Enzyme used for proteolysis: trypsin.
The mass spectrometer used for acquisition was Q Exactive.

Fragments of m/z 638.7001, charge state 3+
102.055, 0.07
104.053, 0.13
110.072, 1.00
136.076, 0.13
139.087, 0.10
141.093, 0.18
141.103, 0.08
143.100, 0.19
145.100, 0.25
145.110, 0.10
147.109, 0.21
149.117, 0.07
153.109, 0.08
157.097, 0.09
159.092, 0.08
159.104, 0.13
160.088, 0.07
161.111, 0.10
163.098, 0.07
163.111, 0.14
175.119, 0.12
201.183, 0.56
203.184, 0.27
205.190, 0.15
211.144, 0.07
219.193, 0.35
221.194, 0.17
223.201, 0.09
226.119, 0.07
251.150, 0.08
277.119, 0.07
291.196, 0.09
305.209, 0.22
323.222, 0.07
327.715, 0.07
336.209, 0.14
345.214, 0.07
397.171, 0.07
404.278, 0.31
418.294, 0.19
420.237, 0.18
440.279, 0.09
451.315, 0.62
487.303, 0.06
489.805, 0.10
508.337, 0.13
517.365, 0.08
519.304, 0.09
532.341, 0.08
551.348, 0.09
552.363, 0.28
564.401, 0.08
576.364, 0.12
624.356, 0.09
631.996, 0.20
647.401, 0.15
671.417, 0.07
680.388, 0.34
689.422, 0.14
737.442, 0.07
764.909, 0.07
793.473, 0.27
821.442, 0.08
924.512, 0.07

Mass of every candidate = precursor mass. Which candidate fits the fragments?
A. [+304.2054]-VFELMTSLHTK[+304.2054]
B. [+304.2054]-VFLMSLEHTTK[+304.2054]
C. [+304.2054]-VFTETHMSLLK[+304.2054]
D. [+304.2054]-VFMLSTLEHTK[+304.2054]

A

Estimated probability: 0.99
Explained peaks: Imm-E at 102.055, Imm-M at 104.053, Imm-H at 110.072, whole tag at 305.209, y3-H2O++ at 336.209, y3++ at 345.214, b1 at 404.278, y1 at 451.315, b2 at 551.348, y2 at 552.363, y3-H2O at 671.417, b3 at 680.388, y3 at 689.422, b4 at 793.473, b5 at 924.512